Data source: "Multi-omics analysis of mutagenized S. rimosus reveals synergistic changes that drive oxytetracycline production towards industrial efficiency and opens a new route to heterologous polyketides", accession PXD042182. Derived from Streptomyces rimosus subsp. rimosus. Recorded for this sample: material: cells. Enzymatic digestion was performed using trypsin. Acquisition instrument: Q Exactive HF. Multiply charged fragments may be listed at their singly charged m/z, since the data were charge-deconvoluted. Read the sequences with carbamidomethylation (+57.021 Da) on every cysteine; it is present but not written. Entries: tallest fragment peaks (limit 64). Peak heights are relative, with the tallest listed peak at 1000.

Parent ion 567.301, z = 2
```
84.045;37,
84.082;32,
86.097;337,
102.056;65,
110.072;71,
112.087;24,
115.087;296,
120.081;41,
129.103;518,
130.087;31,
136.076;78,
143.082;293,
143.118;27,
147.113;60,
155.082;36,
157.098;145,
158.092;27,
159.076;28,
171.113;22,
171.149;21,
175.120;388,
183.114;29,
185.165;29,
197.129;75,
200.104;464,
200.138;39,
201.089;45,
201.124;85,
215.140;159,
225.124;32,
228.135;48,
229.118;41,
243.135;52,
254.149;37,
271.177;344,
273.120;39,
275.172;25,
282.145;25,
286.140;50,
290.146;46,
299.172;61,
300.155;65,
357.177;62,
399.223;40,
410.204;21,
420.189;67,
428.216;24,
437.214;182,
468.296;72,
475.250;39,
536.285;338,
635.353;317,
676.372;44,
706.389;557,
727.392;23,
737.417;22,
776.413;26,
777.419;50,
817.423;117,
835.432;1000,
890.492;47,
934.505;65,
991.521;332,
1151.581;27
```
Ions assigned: 175.120 -> y1 +R, 290.146 -> y2 +D, 437.214 -> y3 +F, 536.285 -> y4 +V, 635.353 -> y5 +V, 706.389 -> y6 +A, 835.432 -> y7 +E, 934.505 -> y8 +V, 991.521 -> y9 +G, 143.082 -> b2 +AA, 200.104 -> b3 +G, 299.172 -> b4 +V, 428.216 -> b5 +E, 158.092 -> y1-NH3, 273.120 -> y2-NH3, 420.189 -> y3-NH3, 817.423 -> y7-H2O, 410.204 -> b5-H2O, 115.087 -> a2, 271.177 -> a4, 129.103 -> internal-GV-CO, 143.118 -> internal-AV-CO, 157.098 -> internal-GV, 171.113 -> internal-AV, 201.089 -> internal-EA, 201.124 -> internal-VE-CO, 228.135 -> internal-AGV, 229.118 -> internal-VE, 282.145 -> internal-VEA-H2O, 286.140 -> internal-GVE, 300.155 -> internal-VEA, 357.177 -> internal-AGVE, 399.223 -> internal-VEAV, 84.045 -> imm E-H2O, 102.056 -> imm E, 112.087 -> imm R-NH3, 120.081 -> imm F
Call: AAGVEAVVFDR, 0.99
PTMs: none | Elemental formula: C50H80N14O16 | Monoisotopic mass: 1132.5877 Da | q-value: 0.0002 | From protein: Large ribosomal subunit protein uL18 (rplR, A0ABY3Z502) | Position in protein: 94-104 | Precursor neutral mass: 1132.587 Da | Order not shown by the fragments: none